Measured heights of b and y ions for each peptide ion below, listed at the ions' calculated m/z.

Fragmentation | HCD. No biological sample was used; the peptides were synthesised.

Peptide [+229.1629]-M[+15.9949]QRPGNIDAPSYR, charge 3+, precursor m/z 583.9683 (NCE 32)
175.1190 : 36 y1; 331.1863 : 9 b3^2; 522.2671 : 18 y4; 579.3004 : 82 b8^2; 593.3042 : 100 y5;
614.8189 : 18 b9^2; 687.3497 : 9 y12^2; 706.8613 : 18 b11^2; 708.3311 : 27 y6; 1089.5323 : 9 y10

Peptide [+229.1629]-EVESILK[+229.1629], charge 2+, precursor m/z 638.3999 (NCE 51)
359.2128 : 100 b1; 376.2757 : 21 y1; 458.2812 : 30 b2; 489.3598 : 12 y2; 587.3238 : 50 b3;
602.4438 : 1 y3; 674.3558 : 25 b4; 689.4759 : 2 y4; 787.4399 : 2 b5

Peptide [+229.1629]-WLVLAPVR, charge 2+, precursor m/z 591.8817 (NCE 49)
175.1190 : 95 y1; 274.1874 : 4 y2; 371.2401 : 28 y3; 416.2495 : 77 b1; 442.2773 : 21 y4;
529.3336 : 100 b2; 555.3613 : 13 y5; 628.4020 : 94 b3; 654.4297 : 15 y6; 741.4861 : 41 b4;
767.5138 : 15 y7; 812.5232 : 14 b5

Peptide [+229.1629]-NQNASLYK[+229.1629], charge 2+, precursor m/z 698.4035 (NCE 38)
344.2131 : 72 b1; 376.2757 : 100 y1; 472.2717 : 46 b2; 539.3391 : 71 y2; 586.3146 : 41 b3;
652.4232 : 34 y3; 657.3517 : 42 b4; 739.4551 : 48 y4; 744.3838 : 56 b5; 810.4922 : 27 y5;
857.4678 : 49 b6; 924.5352 : 23 y6; 1020.5312 : 24 b7; 1052.5938 : 22 y7

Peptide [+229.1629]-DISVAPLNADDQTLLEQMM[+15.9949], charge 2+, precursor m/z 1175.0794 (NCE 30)
166.0532 : 30 y1; 297.0937 : 52 y2; 345.1971 : 7 b1; 425.1523 : 16 y3; 458.2812 : 11 b2;
545.3132 : 10 b3; 554.1949 : 8 y4; 644.3817 : 44 b4; 667.2789 : 10 y5; 715.4188 : 100 b5;
780.3630 : 4 y6; 812.4716 : 4 b6; 881.4107 : 3 y7; 925.5556 : 15 b7; 1039.5985 : 12 b8;
1110.6356 : 12 b9; 1225.6626 : 9 b10; 1340.6896 : 8 b11; 1468.7480 : 6 b12; 1569.7958 : 9 b13;
1682.8799 : 10 b14; 1795.9639 : 8 b15; 1925.0065 : 5 b16

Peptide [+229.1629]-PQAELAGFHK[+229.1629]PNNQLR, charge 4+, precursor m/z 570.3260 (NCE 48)
175.1190 : 40 y1; 288.2030 : 7 y2; 327.2230 : 2 b1; 371.2037 : 2 y6^2; 416.2616 : 6 y3;
455.2816 : 100 b2; 526.3187 : 77 b3; 530.3045 : 8 y4; 549.8327 : 14 y7^2; 618.3621 : 8 y8^2;
644.3475 : 10 y5; 655.3613 : 98 b4; 691.8964 : 2 y9^2; 720.4071 : 4 y10^2; 741.4002 : 53 y6;
755.9257 : 3 y11^2; 768.4453 : 20 b5; 769.4482 : 7 b10^2; 812.4677 : 2 y12^2; 839.4824 : 8 b6;
896.5039 : 14 b7; 1043.5723 : 2 b8; 1098.6581 : 2 y7

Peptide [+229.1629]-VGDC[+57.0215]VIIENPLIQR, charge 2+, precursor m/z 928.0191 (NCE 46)
175.1190 : 64 y1; 303.1775 : 17 y2; 329.2386 : 31 b1; 386.2601 : 14 b2; 416.2616 : 10 y3;
501.2870 : 100 b3; 529.3456 : 3 y4; 626.3984 : 25 y5; 661.3177 : 76 b4; 740.4413 : 18 y6;
760.3861 : 90 b5; 869.4839 : 4 y7; 873.4702 : 55 b6; 982.5680 : 4 y8; 986.5542 : 12 b7;
1095.6521 : 3 y9; 1115.5968 : 9 b8; 1194.7205 : 2 y10; 1229.6398 : 6 b9; 1354.7511 : 5 y11;
1526.7996 : 2 y13

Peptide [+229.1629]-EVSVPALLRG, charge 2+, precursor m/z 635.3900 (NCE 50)
232.1404 : 13 y2; 345.2245 : 8 y3; 359.2128 : 77 b1; 458.2812 : 42 b2; 545.3132 : 100 b3;
644.3817 : 73 b4; 725.4669 : 6 y7; 741.4344 : 7 b5; 812.4716 : 16 b6; 911.5673 : 5 y9

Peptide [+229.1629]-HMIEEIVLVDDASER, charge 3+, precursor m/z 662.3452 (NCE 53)
175.1190 : 33 y1; 184.1182 : 3 b1^2; 249.6384 : 5 b2^2; 304.1616 : 3 y2; 306.1805 : 5 b3^2;
367.2291 : 100 b1; 370.7018 : 9 b4^2; 391.1936 : 3 y3; 435.2231 : 3 b5^2; 462.2307 : 23 y4;
498.2696 : 63 b2; 577.2576 : 9 y5; 611.3537 : 18 b3; 692.2845 : 3 y6; 740.3962 : 19 b4;
791.3530 : 3 y7; 841.4371 : 5 b13^2; 869.4388 : 11 b5; 904.4371 : 1 y8

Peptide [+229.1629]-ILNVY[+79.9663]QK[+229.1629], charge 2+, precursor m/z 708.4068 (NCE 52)
343.2543 : 100 b1; 376.2757 : 28 y1; 456.3383 : 36 b2; 504.3343 : 9 y2; 570.3813 : 39 b3;
669.4497 : 5 b4; 747.3640 : 2 y3; 846.4324 : 1 y4

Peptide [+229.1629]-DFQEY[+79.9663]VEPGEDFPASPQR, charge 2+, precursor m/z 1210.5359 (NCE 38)
175.1190 : 27 y1; 345.1971 : 61 b1; 400.2303 : 22 y3; 487.2623 : 13 y4; 492.2656 : 24 b2;
558.2994 : 3 y5; 620.3242 : 34 b3; 655.3522 : 34 y6; 749.3668 : 35 b4; 802.4206 : 100 y7;
917.4476 : 9 y8; 992.3964 : 28 b5; 1046.4901 : 5 y9; 1091.4648 : 16 b6; 1103.5116 : 4 y10;
1200.5643 : 52 y11; 1220.5074 : 26 b7; 1329.6069 : 8 y12; 1428.6754 : 9 y13

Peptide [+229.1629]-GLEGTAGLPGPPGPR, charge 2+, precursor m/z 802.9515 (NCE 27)
175.1190 : 13 y1; 272.1717 : 7 y2; 287.1917 : 28 b1; 400.2757 : 47 b2; 523.2987 : 14 y5;
529.3184 : 75 b3; 586.3398 : 14 b4; 677.3729 : 90 y7; 687.3875 : 25 b5; 758.4246 : 26 b6;
790.4570 : 8 y8; 815.4460 : 39 b7; 847.4785 : 27 y9; 918.5156 : 21 y10; 928.5301 : 100 b8;
1019.5632 : 9 y11; 1076.5847 : 49 y12; 1082.6044 : 21 b10; 1205.6273 : 28 y13; 1318.7114 : 4 y14

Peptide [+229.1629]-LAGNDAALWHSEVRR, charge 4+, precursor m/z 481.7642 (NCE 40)
175.1190 : 69 y1; 215.6479 : 12 y3^2; 261.8122 : 2 y6^3; 323.6852 : 10 y5^2; 323.8386 : 2 y7^3;
331.2201 : 2 y2; 343.2543 : 69 b1; 385.2123 : 2 y9^3; 392.2146 : 56 y6^2; 414.2914 : 77 b2;
430.2885 : 9 y3; 447.2337 : 2 y11^3; 471.3128 : 64 b3; 485.2543 : 50 y7^2; 541.7963 : 31 y8^2;
559.3311 : 5 y4; 577.3149 : 35 y9^2; 585.3558 : 51 b4; 612.8334 : 11 y10^2; 646.3631 : 20 y5;
670.3469 : 3 y11^2; 683.3593 : 30 b11^2; 700.3827 : 100 b5; 771.4199 : 16 b6; 783.4220 : 10 y6;
842.4570 : 11 b7; 955.5410 : 2 b8; 969.5013 : 2 y7